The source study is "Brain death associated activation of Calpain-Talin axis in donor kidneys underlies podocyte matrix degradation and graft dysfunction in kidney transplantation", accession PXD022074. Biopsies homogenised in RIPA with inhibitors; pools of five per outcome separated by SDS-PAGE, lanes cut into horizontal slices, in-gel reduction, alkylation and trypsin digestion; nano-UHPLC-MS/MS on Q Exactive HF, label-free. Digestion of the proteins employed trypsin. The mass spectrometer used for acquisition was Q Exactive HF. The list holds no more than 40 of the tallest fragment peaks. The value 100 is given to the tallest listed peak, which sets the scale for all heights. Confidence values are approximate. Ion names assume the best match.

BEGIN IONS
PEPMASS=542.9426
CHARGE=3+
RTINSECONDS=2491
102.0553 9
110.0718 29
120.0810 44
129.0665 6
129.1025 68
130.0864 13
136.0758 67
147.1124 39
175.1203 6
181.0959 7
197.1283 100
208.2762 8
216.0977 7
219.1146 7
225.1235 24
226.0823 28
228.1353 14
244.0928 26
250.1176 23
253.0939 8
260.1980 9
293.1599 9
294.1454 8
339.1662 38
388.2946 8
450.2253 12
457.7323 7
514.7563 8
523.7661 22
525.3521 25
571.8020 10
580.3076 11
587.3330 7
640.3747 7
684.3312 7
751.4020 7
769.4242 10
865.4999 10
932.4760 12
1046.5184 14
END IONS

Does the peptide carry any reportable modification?
Yes, this peptide has cyclisation to pyroglutamate on the N-terminus.

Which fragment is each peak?
- 197.13: a_2
- 129.10: y_1-H2O
- 136.08: imm Y
- 147.11: y_1
- 339.17: b_3
- 110.07: imm H
- 226.08: int. NE-H2O
- 244.09: int. NE
- 525.35: y_4
- 225.12: b_2
- 523.77: y_8^2+
- 1046.52: y_8
- 228.14: int. LN
- 130.09: y_1-NH3
- 932.48: y_7
- 580.31: y_9^2+
- 769.42: y_6
- 571.80: y_9-NH3^2+
- 102.06: imm E
- 260.20: y_2
- 253.09: int. DH
- 388.29: y_3
- 514.76: y_8-H2O^2+
- 640.37: y_5
- 457.73: y_7-H2O^2+
- 216.10: int. NE-CO
- 751.40: y_6-H2O

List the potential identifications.
1. (pyro)-QLNEINYEDHKLK - 99%

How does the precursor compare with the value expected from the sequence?
Against the calculated m/z of 542.9423, the error is +0.6 ppm.